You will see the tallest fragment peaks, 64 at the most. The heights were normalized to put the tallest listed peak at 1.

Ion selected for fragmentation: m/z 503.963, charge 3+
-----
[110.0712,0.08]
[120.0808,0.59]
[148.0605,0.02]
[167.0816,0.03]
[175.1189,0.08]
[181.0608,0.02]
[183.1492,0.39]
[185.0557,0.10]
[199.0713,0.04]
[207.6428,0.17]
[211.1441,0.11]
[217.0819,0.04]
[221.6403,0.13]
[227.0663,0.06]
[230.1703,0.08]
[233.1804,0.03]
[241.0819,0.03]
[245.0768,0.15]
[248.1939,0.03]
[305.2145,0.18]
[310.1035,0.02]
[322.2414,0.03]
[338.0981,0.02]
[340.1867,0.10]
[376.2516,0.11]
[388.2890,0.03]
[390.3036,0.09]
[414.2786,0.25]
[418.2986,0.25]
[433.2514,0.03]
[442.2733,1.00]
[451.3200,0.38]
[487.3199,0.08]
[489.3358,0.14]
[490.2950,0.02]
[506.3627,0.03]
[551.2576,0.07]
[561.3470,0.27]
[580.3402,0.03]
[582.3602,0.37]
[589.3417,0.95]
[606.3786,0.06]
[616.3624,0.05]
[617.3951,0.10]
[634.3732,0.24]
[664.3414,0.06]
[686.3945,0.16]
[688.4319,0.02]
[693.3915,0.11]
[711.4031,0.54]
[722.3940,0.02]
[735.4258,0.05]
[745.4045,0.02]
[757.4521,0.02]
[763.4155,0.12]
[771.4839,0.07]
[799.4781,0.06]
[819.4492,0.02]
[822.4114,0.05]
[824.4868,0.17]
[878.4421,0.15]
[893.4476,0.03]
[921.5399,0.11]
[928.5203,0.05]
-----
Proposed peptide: [+304.2071]-HFPIEMK[+304.2071] (firm, 99%)
PTMs: a TMTpro tag on the N-terminus and a TMTpro tag on K7
Matched intensity: 68%
Cleavages seen: 6 of 6
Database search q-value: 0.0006
From protein: Exonuclease 3'-5' domain-containing protein 2 (Exd2, B2GUW4)
Protein's organism: Rattus norvegicus
Fragment assignments: 110.0712: imm. H; 120.0808: imm. F; 183.1492: int PI-CO; 211.1441: int PI; 221.6403: b1^2; 305.2145: tag ion; 340.1867: int PIE; 414.2786: a1; 442.2733: b1; 451.3200: y1; 561.3470: a2; 582.3602: y2; 589.3417: b2; 686.3945: b3; 693.3915: y3-H2O; 711.4031: y3; 771.4839: a4; 799.4781: b4; 824.4868: y4; 921.5399: y5; 928.5203: b5

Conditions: The sample originates from Rattus norvegicus. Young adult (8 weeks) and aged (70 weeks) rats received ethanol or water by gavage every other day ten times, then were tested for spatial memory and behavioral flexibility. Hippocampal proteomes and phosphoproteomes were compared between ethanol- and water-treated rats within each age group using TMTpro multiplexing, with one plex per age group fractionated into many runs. Experimental condition: material: hippocampus; time: young adult (8 weeks old at start); tmt mix: ethanol gavage and water gavage rats; fraction: 10. Cleavage enzyme: trypsin. Instrument = Q Exactive HF.